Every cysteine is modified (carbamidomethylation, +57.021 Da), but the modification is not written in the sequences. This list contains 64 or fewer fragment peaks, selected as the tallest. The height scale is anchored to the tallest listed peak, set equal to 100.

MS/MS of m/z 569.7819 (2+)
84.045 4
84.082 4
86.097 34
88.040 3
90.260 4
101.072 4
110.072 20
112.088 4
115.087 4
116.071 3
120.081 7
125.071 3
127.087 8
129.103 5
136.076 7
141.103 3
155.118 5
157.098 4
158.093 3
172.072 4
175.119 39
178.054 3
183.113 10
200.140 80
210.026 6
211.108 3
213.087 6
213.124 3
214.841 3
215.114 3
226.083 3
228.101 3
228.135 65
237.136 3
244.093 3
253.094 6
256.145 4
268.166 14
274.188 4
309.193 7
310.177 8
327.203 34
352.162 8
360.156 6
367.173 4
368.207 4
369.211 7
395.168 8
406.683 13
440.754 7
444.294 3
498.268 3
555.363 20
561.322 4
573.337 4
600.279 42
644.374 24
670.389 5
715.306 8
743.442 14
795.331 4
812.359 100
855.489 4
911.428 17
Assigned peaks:
175.12  y1
600.28  y4
715.31  y5
812.36  y6
406.68  y6^2+
911.43  y7
228.14  b2
327.20  b3
158.09  y1-17
795.33  y6-17
211.11  b2-17
309.19  b3-18
310.18  b3-17
200.14  a2
213.09  int. PD
360.16  int. PDF
86.10  immonium L/I
88.04  immonium D
112.09  immonium R-17
120.08  immonium F
136.08  immonium Y
Peptide candidates:
  NLVPDFYDR | 99%
Share of listed intensity explained: 65%
Bond coverage: 5 of 8
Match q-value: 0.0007
Taxon: Candidatus Nitrospira

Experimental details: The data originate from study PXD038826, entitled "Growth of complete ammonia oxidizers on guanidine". The specimen is from Candidatus Nitrospira inopinata. Cleaved with trypsin. MS/MS on Q Exactive HF, fragmentation by HCD.